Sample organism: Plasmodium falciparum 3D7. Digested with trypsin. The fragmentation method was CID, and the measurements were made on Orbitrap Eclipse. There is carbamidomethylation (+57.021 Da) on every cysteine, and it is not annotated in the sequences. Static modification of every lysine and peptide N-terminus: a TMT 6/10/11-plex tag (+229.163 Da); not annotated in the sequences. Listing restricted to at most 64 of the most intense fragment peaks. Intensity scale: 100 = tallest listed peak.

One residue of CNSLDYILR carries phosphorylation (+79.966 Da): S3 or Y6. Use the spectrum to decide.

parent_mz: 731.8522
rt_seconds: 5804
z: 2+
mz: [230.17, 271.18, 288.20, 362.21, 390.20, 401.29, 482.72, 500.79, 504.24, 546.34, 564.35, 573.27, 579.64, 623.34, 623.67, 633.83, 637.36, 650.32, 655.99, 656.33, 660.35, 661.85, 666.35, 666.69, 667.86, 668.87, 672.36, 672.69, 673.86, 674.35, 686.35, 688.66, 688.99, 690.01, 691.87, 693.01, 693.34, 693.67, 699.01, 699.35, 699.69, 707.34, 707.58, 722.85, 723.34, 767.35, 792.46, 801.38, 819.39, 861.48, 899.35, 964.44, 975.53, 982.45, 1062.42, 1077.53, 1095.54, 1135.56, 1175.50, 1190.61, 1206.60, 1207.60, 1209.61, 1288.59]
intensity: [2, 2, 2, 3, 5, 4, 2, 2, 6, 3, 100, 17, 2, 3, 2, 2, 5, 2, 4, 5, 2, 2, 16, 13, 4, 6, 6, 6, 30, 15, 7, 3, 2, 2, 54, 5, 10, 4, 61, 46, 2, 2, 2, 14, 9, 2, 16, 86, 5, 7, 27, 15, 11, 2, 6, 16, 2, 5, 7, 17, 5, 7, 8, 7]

The modification is placed on S3, which gives CNS[Phospho]LDYILR. Evidence: y4 at 564.35, y6 at 792.46 and b5 at 899.35. Fits S3. Does not fit Y6.

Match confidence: 0.99
Peak assignments: 564.35 = y4, 801.38 = b5-H3PO4, 899.35 = b5, 1190.61 = b8-H3PO4, 573.27 = b3-H3PO4, 792.46 = y6, 1077.53 = b7-H3PO4, 964.44 = b6-H3PO4, 722.85 = parent-H2O++, 975.53 = y8-H3PO4, 723.34 = parent-NH3++, 686.35 = b4-H3PO4, 1288.59 = b8, 861.48 = y7-H3PO4, 1175.50 = b7, 1062.42 = b6, 504.24 = b2, 390.20 = b1, 401.29 = y3, 546.34 = y4-H2O, 362.21 = a1, 271.18 = y2-NH3, 288.20 = y2, 230.17 = tag ion